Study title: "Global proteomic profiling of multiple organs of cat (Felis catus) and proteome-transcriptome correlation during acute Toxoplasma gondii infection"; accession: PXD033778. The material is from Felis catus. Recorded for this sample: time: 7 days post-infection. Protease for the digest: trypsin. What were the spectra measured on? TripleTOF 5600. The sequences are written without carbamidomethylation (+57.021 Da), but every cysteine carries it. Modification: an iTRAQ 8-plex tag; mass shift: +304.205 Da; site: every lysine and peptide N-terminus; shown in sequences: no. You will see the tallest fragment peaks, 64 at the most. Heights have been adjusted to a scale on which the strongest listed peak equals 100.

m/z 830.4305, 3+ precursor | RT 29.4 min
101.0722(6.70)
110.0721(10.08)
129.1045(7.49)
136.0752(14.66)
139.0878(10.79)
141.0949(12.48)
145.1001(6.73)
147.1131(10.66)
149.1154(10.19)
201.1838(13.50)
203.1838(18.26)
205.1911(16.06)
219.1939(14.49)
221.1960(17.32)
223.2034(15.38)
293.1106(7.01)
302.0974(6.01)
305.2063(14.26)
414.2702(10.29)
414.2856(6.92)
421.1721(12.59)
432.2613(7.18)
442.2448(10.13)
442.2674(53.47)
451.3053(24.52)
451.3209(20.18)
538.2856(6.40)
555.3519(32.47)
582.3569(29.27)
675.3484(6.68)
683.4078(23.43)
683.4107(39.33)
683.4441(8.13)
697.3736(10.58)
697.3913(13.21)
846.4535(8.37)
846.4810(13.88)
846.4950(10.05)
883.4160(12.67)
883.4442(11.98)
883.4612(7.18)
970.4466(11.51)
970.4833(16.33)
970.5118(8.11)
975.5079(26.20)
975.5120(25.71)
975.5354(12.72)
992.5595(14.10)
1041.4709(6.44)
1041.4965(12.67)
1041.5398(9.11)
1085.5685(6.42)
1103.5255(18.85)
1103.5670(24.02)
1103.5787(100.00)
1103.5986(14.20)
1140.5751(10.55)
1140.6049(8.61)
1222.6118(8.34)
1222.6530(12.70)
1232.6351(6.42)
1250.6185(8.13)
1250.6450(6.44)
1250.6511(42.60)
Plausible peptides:
1. HLQYEQFVVASGEDMK - 99%
Modified residues: only the fixed ones
Calculated mass: 2488.2882 Da
Cleavages seen: 13 of 15
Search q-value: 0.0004
Protein: Methyltransferase type 11 domain-containing protein (METTL7B, A0ABI7ZBF6)
Location: 116-131
Neutral mass: 2488.270 Da
Order not fixed by the main ion series: V9-A10, G12-E13
What each peak is:
451.3209 → y1
582.3569 → y2
697.3913 → y3
883.4442 → y5
970.4833 → y6
1140.5751 → y8
442.2674 → b1
555.3519 → b2
683.4107 → b3
846.4810 → b4
975.5120 → b5
1103.5787 → b6
1250.6450 → b7
675.3484 → b8++
1222.6118 → y9-NH3
1085.5685 → b6-H2O
1232.6351 → b7-H2O
414.2702 → a1
1222.6530 → a7
293.1106 → internal YE
302.0974 → internal GED
421.1721 → internal QYE
110.0721 → imm H
136.0752 → imm Y